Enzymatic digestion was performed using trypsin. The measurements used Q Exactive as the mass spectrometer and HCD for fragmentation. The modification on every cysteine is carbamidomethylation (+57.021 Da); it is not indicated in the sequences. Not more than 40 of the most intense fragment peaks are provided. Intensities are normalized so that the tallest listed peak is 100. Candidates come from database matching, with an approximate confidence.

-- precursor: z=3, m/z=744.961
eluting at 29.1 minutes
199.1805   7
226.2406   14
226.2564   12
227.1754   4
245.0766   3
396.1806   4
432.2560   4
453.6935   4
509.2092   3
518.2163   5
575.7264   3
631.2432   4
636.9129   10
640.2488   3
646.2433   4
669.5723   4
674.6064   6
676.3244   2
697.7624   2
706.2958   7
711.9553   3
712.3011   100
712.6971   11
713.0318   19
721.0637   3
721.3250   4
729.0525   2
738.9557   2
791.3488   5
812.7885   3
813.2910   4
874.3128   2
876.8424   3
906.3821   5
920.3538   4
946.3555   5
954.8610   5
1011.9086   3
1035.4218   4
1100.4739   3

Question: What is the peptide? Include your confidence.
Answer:
  LLS[Phospho]SKDDDEDEDDEDREK | 90%
  LLSS[Phospho]KDDDEDEDDEDREK | 5%
Too few site-determining ions to place the modification firmly.

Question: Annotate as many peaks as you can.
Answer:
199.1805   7 [a2]
226.2406   14 [unknown]
226.2564   12 [unknown]
227.1754   4 [b2]
245.0766   3 [DE internal]
396.1806   4 [y6++]
432.2560   4 [y3]
453.6935   4 [y7++]
509.2092   3 [y8-H2O++]
518.2163   5 [y8++]
575.7264   3 [y9++]
631.2432   4 [y10-H2O++]
636.9129   10 [unknown]
640.2488   3 [y10++]
646.2433   4 [unknown]
669.5723   4 [y16+++]
674.6064   6 [unknown]
676.3244   2 [y5]
697.7624   2 [y11++]
706.2958   7 [unknown]
711.9553   3 [unknown]
712.3011   100 [parent-H3PO4+++]
712.6971   11 [unknown]
713.0318   19 [unknown]
721.0637   3 [unknown]
721.3250   4 [unknown]
729.0525   2 [unknown]
738.9557   2 [parent-H2O+++]
791.3488   5 [y6]
812.7885   3 [y13++]
813.2910   4 [y13++ isotope]
874.3128   2 [unknown]
876.8424   3 [y14++]
906.3821   5 [y7]
920.3538   4 [y15++]
946.3555   5 [unknown]
954.8610   5 [y16-H3PO4++]
1011.9086   3 [unknown]
1035.4218   4 [y8]
1100.4739   3 [b10-H3PO4]